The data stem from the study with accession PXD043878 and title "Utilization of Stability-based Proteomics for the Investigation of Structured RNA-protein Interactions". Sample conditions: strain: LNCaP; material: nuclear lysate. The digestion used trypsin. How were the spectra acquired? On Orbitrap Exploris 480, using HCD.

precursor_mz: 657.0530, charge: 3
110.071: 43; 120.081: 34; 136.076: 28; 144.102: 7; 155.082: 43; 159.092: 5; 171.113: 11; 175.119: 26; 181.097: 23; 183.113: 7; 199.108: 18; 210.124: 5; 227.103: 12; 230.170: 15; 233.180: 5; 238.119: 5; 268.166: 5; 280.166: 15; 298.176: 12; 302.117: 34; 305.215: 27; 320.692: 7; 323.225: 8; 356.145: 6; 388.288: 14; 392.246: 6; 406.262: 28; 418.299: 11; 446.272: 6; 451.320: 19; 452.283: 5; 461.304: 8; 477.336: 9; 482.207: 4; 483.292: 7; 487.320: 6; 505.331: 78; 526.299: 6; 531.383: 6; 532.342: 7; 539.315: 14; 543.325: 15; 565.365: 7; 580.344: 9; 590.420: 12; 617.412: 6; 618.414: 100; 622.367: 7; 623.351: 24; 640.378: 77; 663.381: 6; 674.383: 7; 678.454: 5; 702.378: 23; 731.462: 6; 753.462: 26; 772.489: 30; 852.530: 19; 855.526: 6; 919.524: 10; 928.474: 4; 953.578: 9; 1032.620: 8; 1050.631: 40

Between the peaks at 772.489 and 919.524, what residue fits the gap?
The match is methionine (M) with oxidation: gap 147.035, residue mass 147.035.

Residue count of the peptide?
Length: 16 residues.

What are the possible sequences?
(tmtpro)-TVIPGM(ox)PTVIPPGLTR
How sure: high

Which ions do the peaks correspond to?
* 155.082 = internal-PG
* 171.113 = internal-GL
* 175.119 = y1
* 181.097 = internal-PT-H2O
* 199.108 = internal-PT
* 268.166 = internal-IPG
* 280.166 = internal-PTV-H2O
* 298.176 = internal-PTV
* 302.117 = internal-PGM(ox)
* 305.215 = whole tag
* 320.692 = y6++
* 406.262 = b1
* 446.272 = y4
* 477.336 = a2
* 487.320 = b2-H2O
* 505.331 = b2
* 526.299 = y5-NH3
* 543.325 = y5
* 590.420 = a3
* 618.414 = b3
* 622.367 = y6-H2O
* 623.351 = y6-NH3
* 640.378 = y6
* 753.462 = y7
* 772.489 = b5
* 852.530 = y8
* 855.526 = b6-CH4SO
* 919.524 = b6
* 953.578 = y9
* 1032.620 = y10-H2O
* 1050.631 = y10

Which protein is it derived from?
Splicing factor 1 (SF1, Q15637), residues 31 to 46.

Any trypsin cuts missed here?
No missed sites.

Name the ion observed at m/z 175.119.
m/z: 175.119 | Ion: y1 | Description: the last residue (R), charge 1+